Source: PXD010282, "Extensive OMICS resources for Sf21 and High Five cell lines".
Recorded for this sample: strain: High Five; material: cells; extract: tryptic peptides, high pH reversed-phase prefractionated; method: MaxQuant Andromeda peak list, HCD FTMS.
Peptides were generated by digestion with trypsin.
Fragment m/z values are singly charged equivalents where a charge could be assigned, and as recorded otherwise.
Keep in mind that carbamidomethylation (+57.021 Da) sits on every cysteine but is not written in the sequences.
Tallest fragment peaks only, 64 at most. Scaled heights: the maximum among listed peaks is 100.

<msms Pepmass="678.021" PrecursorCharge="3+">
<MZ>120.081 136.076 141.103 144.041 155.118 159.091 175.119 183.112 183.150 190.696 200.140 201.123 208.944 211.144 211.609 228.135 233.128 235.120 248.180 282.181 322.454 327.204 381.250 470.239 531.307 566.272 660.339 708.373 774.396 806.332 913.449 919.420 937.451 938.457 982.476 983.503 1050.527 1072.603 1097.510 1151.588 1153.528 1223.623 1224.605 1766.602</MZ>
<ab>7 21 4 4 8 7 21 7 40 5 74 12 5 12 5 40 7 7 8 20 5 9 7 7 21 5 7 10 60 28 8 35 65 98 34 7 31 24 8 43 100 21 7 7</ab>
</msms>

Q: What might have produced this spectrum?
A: NIVTGDPLATIYNEGLWR
Confidence: 0.99
Other possibilities: none close

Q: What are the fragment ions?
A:
175.12: y1
531.31: y4
660.34: y5
774.40: y6
937.45: y7
1050.53: y8
1151.59: y9
228.14: b2
327.20: b3
708.37: y12-NH3(2+)
200.14: a2
183.11: internal VT-H2O
183.15: internal PL-CO
201.12: internal VT
211.14: internal PL
282.18: internal PLA
136.08: imm. Y
159.09: imm. W

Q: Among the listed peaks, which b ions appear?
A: b2 and b3.

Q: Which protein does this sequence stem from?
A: Centromere protein L (LOC113504327, A0A7E5WNS4, Trichoplusia ni), residues 20 to 37.

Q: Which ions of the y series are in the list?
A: y1, y4, y5, y6, y7, y8 and y9.